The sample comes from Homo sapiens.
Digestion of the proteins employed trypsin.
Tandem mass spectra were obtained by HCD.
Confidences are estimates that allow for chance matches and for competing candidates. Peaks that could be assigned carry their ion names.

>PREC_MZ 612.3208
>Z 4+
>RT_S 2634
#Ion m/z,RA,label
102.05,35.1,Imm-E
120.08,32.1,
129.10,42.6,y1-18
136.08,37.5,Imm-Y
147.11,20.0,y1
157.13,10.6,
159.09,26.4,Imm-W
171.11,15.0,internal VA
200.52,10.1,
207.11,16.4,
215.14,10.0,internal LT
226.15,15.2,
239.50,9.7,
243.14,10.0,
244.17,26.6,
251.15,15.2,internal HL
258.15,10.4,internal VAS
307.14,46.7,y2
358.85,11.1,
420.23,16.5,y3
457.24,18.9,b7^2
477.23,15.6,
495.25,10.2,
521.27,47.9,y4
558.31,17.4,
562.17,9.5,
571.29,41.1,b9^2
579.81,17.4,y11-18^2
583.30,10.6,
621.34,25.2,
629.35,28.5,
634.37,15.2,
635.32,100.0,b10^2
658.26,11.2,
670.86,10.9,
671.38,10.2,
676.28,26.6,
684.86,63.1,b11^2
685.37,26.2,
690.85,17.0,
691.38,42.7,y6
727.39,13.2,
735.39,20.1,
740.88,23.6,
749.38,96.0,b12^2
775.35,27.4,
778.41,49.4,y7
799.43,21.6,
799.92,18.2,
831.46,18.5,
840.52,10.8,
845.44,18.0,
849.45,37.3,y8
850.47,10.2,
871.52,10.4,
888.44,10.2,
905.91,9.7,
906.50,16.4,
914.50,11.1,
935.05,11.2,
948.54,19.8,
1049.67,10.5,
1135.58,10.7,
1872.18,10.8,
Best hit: KAYWQVHLDQVEVASGLTLC(cam)K isolated at M+1 (0.90)
Modifications: carbamidomethylation on C20
Elemental formula: C110H173N29O32S
Explained intensity: 54%
Protein match: Cathepsin D (CTSD, P07339)
Protein positions: 267-287
Organism: Homo sapiens
Order not fixed by the main ion series: K1-H7, L8-D9, G16-L17